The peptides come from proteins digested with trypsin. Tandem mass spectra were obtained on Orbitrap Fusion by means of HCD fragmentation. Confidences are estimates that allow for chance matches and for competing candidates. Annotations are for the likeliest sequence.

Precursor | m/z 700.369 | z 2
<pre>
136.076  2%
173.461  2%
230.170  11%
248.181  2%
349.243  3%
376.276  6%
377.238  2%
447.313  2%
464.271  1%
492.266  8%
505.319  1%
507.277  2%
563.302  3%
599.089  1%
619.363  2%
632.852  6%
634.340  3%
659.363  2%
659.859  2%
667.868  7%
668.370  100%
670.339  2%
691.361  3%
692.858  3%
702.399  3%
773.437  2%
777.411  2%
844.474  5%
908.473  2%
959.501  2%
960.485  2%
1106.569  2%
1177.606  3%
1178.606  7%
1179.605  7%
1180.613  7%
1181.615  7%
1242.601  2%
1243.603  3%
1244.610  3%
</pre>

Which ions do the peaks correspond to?
376.276 = y1 +K(+229.16) | 505.319 = y2 +E | 619.363 = y3 +N | 908.473 = y6 +AAM(+15.99) | 377.238 = b1 +(+229.16)-F | 492.266 = b2 +D | 563.302 = b3 +A | 634.340 = b4 +A | 702.399 = y4-CH4SO | 773.437 = y5-CH4SO | 844.474 = y6-CH4SO | 959.501 = y7-CH4SO | 349.243 = a1 | 464.271 = a2 | 668.370 = precursor-CH4SO²⁺ | 691.361 = precursor-H2O²⁺ | 230.170 = whole tag

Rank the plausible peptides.
* (+229.16)-FDAAM(+15.99)NEK(+229.16): high

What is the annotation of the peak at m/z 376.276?
m/z 376.276 is due to y1, that is, the last residue (K), charge 1+.